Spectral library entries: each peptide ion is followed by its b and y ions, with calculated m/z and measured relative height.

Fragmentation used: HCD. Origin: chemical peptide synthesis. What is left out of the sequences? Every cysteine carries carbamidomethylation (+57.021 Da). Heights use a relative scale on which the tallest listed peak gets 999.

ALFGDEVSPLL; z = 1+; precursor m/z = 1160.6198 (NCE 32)
m=185.128 i=210 b2
m=245.186 i=350 y2
m=332.197 i=330 b3
m=342.239 i=999 y3
m=429.271 i=789 y4
m=504.245 i=300 b5
m=633.288 i=789 b6
m=732.356 i=290 b7
m=819.388 i=270 b8

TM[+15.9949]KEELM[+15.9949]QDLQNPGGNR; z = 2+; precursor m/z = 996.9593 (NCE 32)
m=175.119 i=143 y1
m=249.090 i=178 b2
m=346.183 i=71 y3
m=377.185 i=48 b3
m=403.205 i=83 y4
m=500.258 i=999 y5
m=506.228 i=95 b4
m=614.300 i=404 y6
m=635.271 i=95 b5
m=742.359 i=274 y7
m=748.355 i=107 b6
m=855.443 i=440 y8
m=872.918 i=321 y15 2+
m=946.435 i=48 y16 2+
m=970.470 i=250 y9
m=1098.529 i=309 y10
m=1245.564 i=202 y11
m=1358.648 i=131 y12
m=1487.691 i=95 y13
m=1493.661 i=48 b12
m=1616.733 i=119 y14

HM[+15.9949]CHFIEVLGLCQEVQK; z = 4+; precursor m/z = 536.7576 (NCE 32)
m=147.113 i=110 y1
m=275.171 i=60 y2
m=365.133 i=130 b5 2+
m=374.240 i=90 y3
m=396.189 i=90 y6 2+
m=421.675 i=150 b6 2+
m=486.197 i=999 b7 2+
m=503.282 i=120 y4
m=535.731 i=490 b8 2+
m=582.191 i=60 b4
m=592.273 i=90 b9 2+
m=620.784 i=400 b10 2+
m=631.341 i=180 y5
m=677.326 i=20 b11 2+
m=729.260 i=50 b5
m=791.372 i=290 y6
m=842.344 i=40 b6
m=961.477 i=40 y8
m=971.386 i=60 b7
m=1070.455 i=30 b8
m=1240.560 i=30 b10